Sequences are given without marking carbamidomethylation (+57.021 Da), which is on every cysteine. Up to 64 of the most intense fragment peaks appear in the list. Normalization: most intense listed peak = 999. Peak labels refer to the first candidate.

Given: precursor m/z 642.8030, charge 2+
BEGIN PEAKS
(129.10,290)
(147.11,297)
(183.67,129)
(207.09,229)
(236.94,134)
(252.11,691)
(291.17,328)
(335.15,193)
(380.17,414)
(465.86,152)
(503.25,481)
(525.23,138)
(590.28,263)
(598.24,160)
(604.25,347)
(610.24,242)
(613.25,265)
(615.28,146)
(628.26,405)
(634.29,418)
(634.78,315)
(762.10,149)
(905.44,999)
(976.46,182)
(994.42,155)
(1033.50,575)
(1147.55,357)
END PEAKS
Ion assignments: 147.11 = y1+ +K | 291.17 = y3+ +GS | 503.25 = y5+ +PD | 590.28 = y6+ +S | 905.44 = y9+ +PAF | 1033.50 = y11+ +GA | 1147.55 = y12+ +N | 252.11 = b2+ +HN | 380.17 = b4+ +GA | 129.10 = y1-H2O+ | 634.29 = p-NH3++ | 615.28 = internal PAFSPD
Sequence: HNGAPAFSPDGSK
P(correct): 99%
Matched intensity: 62% | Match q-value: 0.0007 | Precursor neutral mass: 1283.591 Da | Order taken from the database: G3-A4, P5-F7, P9-D10, G11-S12

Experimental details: Proteins were digested with trypsin. The measurements used LTQ Orbitrap Elite as the mass spectrometer and HCD for fragmentation.